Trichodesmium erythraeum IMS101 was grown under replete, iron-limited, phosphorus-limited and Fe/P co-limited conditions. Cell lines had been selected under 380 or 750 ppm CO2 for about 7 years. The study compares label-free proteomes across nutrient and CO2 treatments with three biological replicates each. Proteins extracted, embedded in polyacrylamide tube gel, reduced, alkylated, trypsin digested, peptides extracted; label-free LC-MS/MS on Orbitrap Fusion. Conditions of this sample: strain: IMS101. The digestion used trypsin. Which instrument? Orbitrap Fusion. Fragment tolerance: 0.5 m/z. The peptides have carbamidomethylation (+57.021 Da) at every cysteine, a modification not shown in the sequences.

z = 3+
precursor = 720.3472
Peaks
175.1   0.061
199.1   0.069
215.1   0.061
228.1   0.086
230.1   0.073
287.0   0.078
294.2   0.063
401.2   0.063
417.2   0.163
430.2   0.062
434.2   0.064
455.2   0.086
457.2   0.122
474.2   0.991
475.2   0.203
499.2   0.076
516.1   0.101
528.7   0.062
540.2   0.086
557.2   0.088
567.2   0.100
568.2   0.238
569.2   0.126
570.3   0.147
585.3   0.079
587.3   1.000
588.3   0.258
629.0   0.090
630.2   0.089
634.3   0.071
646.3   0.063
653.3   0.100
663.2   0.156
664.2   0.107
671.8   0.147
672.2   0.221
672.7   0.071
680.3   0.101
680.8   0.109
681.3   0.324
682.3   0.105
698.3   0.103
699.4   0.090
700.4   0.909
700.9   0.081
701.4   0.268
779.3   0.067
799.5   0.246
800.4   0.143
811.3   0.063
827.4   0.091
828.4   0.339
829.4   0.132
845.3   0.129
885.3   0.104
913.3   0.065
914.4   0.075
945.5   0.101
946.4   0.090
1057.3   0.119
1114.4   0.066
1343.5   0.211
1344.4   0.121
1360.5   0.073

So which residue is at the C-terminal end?
R = arginine.

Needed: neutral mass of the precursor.
By the relation M = (m/z − 1.00728) × 3, M is 2158.020 Da.

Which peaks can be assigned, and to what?
587.3 = y6, 474.2 = y5, 700.4 = y7, 828.4 = b7-NH3, 588.3 = y6 M+1, 799.5 = y8, 568.2 = b5-NH3, 1343.5 = b13-NH3, 475.2 = y5 M+1, 417.2 = y4, 570.3 = y6-NH3, 671.8 = b13-H2O++ or y20-H2O+++, 800.4 = y8 M+1, 829.4 = b7-NH3 M+1, 845.3 = b7, 457.2 = y5-NH3, 1344.4 = b13-NH3 M+1, 680.8 = b13++, 885.3 = b8-NH3, 698.3 = b6, 680.3 = b6-H2O, 567.2 = b5-H2O, 827.4 = b7-H2O, 557.2 = a5 or b11-H2O++, 585.3 = b5, 1360.5 = b13, 1114.4 = b11-NH3, 294.2 = y6++, 430.2 = b4-H2O, 528.7 = b10-H2O++, 175.1 = y1, 215.1 = y2-NH3

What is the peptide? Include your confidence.
QGFDHLFGGDGNDVLIGGQGR 0.99